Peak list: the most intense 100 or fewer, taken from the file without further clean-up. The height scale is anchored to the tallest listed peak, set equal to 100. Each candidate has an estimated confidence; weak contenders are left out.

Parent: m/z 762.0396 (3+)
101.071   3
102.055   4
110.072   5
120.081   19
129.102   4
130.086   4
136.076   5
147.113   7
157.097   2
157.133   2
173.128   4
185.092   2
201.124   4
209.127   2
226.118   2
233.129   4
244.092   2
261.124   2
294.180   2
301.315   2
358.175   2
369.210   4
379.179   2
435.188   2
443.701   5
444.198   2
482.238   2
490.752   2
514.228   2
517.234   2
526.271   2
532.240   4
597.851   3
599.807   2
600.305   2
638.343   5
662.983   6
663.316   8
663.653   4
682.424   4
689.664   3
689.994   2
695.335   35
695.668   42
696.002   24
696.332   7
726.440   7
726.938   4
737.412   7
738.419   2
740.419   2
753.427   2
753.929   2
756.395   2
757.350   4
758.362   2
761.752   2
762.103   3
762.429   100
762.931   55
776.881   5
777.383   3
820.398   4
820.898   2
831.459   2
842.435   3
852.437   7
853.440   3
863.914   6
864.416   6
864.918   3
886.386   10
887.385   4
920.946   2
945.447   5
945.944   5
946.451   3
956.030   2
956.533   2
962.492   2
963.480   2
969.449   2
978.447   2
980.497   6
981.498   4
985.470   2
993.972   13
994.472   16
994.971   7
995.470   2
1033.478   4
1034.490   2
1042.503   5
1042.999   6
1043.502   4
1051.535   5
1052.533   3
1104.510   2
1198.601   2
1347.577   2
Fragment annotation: 147.11 -> y_1 +K, 294.18 -> y_2 +F, 638.34 -> y_5 +GRM, 737.41 -> y_6 +V, 369.21 -> y_6++, 852.44 -> y_7 +D, 980.50 -> y_8 +Q, 490.75 -> y_8++, 1051.54 -> y_9 +A, 526.27 -> y_9++, 1198.60 -> y_10 +F, 599.81 -> y_10++, 776.88 -> y_13++ +PQE, 820.40 -> y_14++ +S, 863.91 -> y_15++ +S, 945.45 -> y_16++ +Y, 993.97 -> y_17++ +P, 662.98 -> y_17+++, 1042.50 -> y_18++ +P, 695.34 -> y_18+++, 201.12 -> b_2 +LS, 129.10 -> y_1-H2O, 130.09 -> y_1-NH3, 962.49 -> y_8-H2O, 963.48 -> y_8-NH3, 482.24 -> y_8-NH3++, 173.13 -> a_2, 157.10 -> int. VG, 185.09 -> int. SP, 226.12 -> int. PQ, 233.13 -> int. PY-CO, 244.09 -> int. QD, 261.12 -> int. PY, 358.18 -> int. PPY, 435.19 -> int. PYSS, 532.24 -> int. PPYSS, 101.07 -> imm Q, 102.06 -> imm E, 120.08 -> imm F, 136.08 -> imm Y, 600.31 -> y_10++ isotope, 663.32 -> y_17+++ isotope, 663.65 -> y_17+++ 2nd isotope, 695.67 -> y_18+++ isotope, 696.00 -> y_18+++ 2nd isotope, 696.33 -> y_18+++ 3rd isotope, 738.42 -> y_6 isotope, 777.38 -> y_13++ isotope, 820.90 -> y_14++ isotope, 853.44 -> y_7 isotope, 864.42 -> y_15++ isotope, 864.92 -> y_15++ 2nd isotope, 945.94 -> y_16++ isotope, 946.45 -> y_16++ 2nd isotope, 981.50 -> y_8 isotope, 994.47 -> y_17++ isotope, 994.97 -> y_17++ 2nd isotope, 995.47 -> y_17++ 3rd isotope, 1043.00 -> y_18++ isotope, 1043.50 -> y_18++ 2nd isotope, 1052.53 -> y_9 isotope
Best match: LSPPYSSPQEFAQDVGRMFK
Certainty: 99%
Modifications: none; Calculated monoisotopic mass: 2283.0994 Da; Precursor error: -1.1 ppm; Matched intensity: 58%; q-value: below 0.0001; Protein match: Transcription intermediary factor 1-beta (Trim28, Q62318); Protein positions: 751-770; Precursor neutral mass: 2283.097 Da; Stretches of unproven order: L1-S2, P8-E10, G16-M18

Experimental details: Sample species: Mus musculus. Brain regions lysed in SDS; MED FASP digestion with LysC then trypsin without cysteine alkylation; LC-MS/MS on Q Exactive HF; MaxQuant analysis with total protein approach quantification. Experimental condition: strain: C57BL/10J; extract: SDS lysate, MED FASP LysC and trypsin digest. Protein digestion was performed with trypsin. Data were collected with HCD fragmentation on Q Exactive HF.